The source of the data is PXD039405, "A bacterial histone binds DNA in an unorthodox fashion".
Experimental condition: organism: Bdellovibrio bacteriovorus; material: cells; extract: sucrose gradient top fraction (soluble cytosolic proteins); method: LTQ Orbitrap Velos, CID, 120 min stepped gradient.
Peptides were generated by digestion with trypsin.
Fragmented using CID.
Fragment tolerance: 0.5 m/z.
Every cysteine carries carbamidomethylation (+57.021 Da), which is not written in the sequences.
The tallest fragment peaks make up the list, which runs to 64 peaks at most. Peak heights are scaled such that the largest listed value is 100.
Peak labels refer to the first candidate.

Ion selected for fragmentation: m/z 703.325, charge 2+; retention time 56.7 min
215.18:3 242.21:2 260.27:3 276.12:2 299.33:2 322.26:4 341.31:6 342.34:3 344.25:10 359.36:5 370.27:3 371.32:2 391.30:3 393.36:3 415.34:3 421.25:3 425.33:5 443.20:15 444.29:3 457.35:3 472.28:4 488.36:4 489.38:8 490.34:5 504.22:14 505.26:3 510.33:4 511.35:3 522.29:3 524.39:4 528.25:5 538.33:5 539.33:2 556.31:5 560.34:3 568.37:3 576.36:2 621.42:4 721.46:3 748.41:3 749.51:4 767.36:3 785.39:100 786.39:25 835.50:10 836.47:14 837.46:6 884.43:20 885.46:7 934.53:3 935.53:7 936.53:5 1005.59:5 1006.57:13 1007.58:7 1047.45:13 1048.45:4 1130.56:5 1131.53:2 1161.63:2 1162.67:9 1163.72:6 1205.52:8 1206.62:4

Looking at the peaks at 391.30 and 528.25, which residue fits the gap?
Here the gap is 136.95, a match for histidine (H) with its residue mass of 137.06.

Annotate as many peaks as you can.
y2 +EK = 276.12, y3 +D = 391.30, y4 +H = 528.25, y6 +PC = 785.39, y7 +V = 884.43, y8 +Y = 1047.45, y10 +SA = 1205.52, b5 = 522.29, b6 +V = 621.42, b10 = 1130.56, y4-H2O = 510.33, y6-H2O = 767.36, b4-H2O = 341.31, b5-H2O = 504.22, y6 isotope = 786.39, y7 isotope = 885.46, y8 isotope = 1048.45, b10 isotope = 1131.53, y10 isotope = 1206.62

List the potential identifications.
SISAYVPCHDEK (prob. 99%)

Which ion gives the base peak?
At m/z 785.39 the ion is y6, which denotes the last 6 residues (PCHDEK), charge 1+.

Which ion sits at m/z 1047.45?
m/z 1047.45 is labelled y8, which refers to the last 8 residues (YVPCHDEK), charge 1+.

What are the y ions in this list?
y2, y3, y4, y6, y7, y8 and y10.

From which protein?
Transglycosylase SLT domain-containing protein (B9G79_12635, A0A1Z3NDI1, Bdellovibrio bacteriovorus), residues 212 to 223.